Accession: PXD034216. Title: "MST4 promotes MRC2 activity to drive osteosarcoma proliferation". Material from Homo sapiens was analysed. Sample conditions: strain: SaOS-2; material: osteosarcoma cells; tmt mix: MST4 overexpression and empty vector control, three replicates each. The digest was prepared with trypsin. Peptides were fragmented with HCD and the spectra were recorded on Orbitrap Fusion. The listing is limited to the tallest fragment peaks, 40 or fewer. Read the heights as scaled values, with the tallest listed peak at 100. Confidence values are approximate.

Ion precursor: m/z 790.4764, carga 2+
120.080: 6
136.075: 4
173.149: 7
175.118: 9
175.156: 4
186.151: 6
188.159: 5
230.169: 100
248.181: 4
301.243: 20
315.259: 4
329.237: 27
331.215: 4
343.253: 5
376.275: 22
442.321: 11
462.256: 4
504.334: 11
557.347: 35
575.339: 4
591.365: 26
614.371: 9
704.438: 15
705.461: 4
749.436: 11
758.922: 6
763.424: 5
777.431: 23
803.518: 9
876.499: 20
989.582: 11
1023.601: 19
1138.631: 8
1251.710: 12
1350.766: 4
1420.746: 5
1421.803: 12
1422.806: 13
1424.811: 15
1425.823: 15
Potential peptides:
1. [+229.1629]-VLDGYVISQK[+229.1629] (99%)
PTMs: a TMT 6/10/11-plex tag on the N-terminus and a TMT 6/10/11-plex tag on K10 | Formula: C67[13C]8H124N14[15N]2O20 | Precursor mass error: -0.3 ppm | Intensity explained: 71% | Bond coverage: 9 of 9 | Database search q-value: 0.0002 | Protein: Centrosomal protein of 97 kDa (CEP97, Q8IW35) | Protein's organism: Homo sapiens | Precursor neutral mass: 1578.938 Da | Stretches of unproven order: none
Matched peaks:
- y1, 376.275
- y2, 504.334
- y3, 591.365
- y5, 803.518
- y7, 1023.601
- y8, 1138.631
- y9, 1251.710
- b1, 329.237
- b2, 442.321
- b3, 557.347
- b4, 614.371
- b5, 777.431
- b6, 876.499
- b7, 989.582
- a1, 301.243
- a5, 749.436
- immonium Y, 136.075
- intact tag, 230.169